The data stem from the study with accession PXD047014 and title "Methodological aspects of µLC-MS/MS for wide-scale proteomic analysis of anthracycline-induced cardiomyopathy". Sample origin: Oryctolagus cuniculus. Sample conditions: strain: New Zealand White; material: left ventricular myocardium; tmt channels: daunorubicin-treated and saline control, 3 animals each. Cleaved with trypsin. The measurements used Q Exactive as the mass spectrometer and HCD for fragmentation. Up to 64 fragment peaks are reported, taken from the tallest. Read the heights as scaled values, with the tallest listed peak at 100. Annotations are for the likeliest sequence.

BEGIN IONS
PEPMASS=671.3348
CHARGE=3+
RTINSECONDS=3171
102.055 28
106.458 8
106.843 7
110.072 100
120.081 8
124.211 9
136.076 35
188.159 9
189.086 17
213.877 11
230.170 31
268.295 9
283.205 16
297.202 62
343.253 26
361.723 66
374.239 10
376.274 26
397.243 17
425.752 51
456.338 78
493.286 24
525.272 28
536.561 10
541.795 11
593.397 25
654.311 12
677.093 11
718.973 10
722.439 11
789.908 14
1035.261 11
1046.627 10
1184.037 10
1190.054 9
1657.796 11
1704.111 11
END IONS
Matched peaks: 376.274 = y1 +K[+229.1629], 525.272 = y2 +C[+45.9877], 654.311 = y3 +E, 343.253 = b1 +[+229.1629]-I, 456.338 = b2 +I, 593.397 = b3 +H, 297.202 = b3(2+), 722.439 = b4 +E, 361.723 = b4(2+), 397.243 = b5(2+) +A, 425.752 = b6(2+) +G, 541.795 = b8-H2O(2+), 102.055 = imm(E), 110.072 = imm(H), 136.076 = imm(Y), 230.170 = intact tag
Proposed peptide: [+229.1629]-IIHEAGYSEEEC[+45.9877]K[+229.1629] (confidence 99%)
Molecular formula: C81[13C]8H140N18[15N]2O28S2; Monoisotopic mass: 2010.9796 Da; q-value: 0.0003; Organism: Oryctolagus cuniculus; Precursor neutral mass: 2010.983 Da; Order not fixed by the main ion series: Y7-E10